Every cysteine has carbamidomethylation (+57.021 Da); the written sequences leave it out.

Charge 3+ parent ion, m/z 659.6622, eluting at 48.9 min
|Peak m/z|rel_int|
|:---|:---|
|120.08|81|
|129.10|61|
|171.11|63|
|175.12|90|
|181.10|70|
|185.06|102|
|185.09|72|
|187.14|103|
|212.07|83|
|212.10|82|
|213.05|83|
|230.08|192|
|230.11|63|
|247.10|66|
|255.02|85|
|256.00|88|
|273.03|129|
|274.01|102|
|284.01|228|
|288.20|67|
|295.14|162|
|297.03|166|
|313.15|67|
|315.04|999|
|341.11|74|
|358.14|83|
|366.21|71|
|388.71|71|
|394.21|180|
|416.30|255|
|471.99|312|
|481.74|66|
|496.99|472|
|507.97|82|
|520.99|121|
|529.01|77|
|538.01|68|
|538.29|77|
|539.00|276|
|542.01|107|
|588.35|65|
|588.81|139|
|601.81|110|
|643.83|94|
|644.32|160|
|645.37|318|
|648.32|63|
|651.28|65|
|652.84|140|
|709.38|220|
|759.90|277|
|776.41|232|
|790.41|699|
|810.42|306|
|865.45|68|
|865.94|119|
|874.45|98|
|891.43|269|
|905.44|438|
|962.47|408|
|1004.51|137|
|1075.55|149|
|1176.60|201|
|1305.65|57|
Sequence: DNQTTLQTLADMGGDLRK, 99%
Mods: none; Precursor mass error: +0.7 ppm; Share of listed intensity explained: 42%; From protein: Probable E3 ubiquitin-protein ligase HERC1 (HERC1, Q15751); Protein positions: 3401-3418
Ion assignments:
ion	m/z
y3	416.30
y5	588.35
y6	645.37
y7	776.41
y7++	388.71
y8	891.43
y9	962.47
y9++	481.74
y10	1075.55
y10++	538.29
y11	1176.60
y11++	588.81
y12++	652.84
y13++	709.38
y14++	759.90
y15++	810.42
y16++	874.45
b2	230.08
b3	358.14
y1-H2O	129.10
y12-H2O++	643.83
y12-NH3++	644.32
y16-H2O++	865.45
y16-NH3++	865.94
b2-H2O	212.07
b2-NH3	213.05
b3-NH3	341.11
internal QT-H2O	212.10
internal QT	230.11

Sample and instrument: Sample from Homo sapiens. The digestion used trypsin. Fragmented using HCD.